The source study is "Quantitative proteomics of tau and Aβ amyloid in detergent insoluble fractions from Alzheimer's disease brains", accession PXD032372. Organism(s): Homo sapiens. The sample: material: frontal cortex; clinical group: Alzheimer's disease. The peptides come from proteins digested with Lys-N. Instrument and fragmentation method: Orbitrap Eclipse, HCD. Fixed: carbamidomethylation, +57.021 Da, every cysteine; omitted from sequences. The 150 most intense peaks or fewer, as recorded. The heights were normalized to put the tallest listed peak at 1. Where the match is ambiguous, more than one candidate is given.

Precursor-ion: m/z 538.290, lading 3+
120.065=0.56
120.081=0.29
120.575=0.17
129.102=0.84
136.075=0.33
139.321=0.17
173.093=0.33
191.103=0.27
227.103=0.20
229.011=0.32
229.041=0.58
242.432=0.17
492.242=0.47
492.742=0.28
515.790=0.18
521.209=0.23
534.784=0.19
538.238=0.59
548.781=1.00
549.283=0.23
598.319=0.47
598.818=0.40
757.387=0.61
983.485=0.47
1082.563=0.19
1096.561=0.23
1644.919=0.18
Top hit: KRDIEDPEIVVQAT, 90%
Chemical formula: C69H117N19O25
Intensity explained: 55%
Cleavages seen: 6 of 13
Protein's organism: Homo sapiens
Residues the ladder does not order: K1-D6, P7-E8, V11-Q12
Assigned peaks: 120.065 = y1, 173.093 = y2-H2O, 191.103 = y2, 227.103 = internal PE, 492.242 = b8++, 492.742 = b8++ isotope, 548.781 = b9++, 549.283 = b9++ isotope, 598.319 = b10++, 598.818 = b10++ isotope, 757.387 = b6, 983.485 = b8, 1096.561 = b9